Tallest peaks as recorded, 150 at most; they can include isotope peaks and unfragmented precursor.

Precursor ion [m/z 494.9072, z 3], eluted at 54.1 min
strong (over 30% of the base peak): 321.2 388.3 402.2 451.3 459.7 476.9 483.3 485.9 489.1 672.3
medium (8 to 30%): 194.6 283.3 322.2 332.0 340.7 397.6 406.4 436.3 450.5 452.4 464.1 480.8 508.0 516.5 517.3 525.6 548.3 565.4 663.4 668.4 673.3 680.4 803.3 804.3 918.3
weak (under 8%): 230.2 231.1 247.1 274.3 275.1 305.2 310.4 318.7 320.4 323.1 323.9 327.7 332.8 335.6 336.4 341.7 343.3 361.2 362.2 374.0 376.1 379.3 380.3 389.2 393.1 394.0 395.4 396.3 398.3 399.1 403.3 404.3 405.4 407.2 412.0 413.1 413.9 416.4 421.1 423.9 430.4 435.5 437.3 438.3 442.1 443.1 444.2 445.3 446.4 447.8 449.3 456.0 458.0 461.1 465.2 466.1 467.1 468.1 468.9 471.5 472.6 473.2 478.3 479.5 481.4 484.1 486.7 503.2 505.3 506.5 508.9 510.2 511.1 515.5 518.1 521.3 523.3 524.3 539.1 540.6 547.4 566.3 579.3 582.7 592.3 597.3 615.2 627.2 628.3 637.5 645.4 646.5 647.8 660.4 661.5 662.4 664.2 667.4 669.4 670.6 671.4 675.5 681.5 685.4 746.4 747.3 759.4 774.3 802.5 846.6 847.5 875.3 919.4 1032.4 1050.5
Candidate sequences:
* (tmtpro)-MSC(mmts)MDNK(tmtpro) (firm, 99%)
Mods: a TMTpro tag on the N-terminus, methylthio (MMTS) blocking on C3 and a TMTpro tag on K7 | Formula: C47[13C]14H105N11[15N]4O18S4 | Calculated monoisotopic mass: 1481.6996 Da | Precursor error: +0.1 ppm | Protein match: Filamin-A (FLNA, P21333) | Measured neutral mass: 1481.700 Da | Residues the ladder does not order: none
Assigned peaks:
y1 451.3
y2 565.4
y2(2+) 283.3
y3 680.4
y3(2+) 340.7
y4(2+) 406.4
y5(2+) 480.8
b1 436.3
b2 523.3
b3 672.3
b4 803.3
b4(2+) 402.2
b5 918.3
b5(2+) 459.7
b6 1032.4
b6(2+) 516.5
y2-NH3 548.3
y3-NH3 663.4
b6-H2O(2+) 508.0
parent-H2O(3+) 489.1
y1 13C 452.4
b2 13C 524.3
y2 13C 566.3
y3-NH3 13C 664.2
b3 13C 673.3
y3 13C 681.5
b4 13C 804.3
b5 13C 919.4

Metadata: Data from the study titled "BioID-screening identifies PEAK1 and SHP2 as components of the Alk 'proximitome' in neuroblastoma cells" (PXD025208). The sample was sourced from Homo sapiens. Sample details: strain: neuroblastoma cell line expressing inducible ALK-BirA*; material: cells; extract: streptavidin pull-down of biotinylated proteins. Digestion enzyme: trypsin. Recorded with CID fragmentation (instrument: Orbitrap Fusion Lumos). Expect fragment mass errors of up to 0.5 m/z.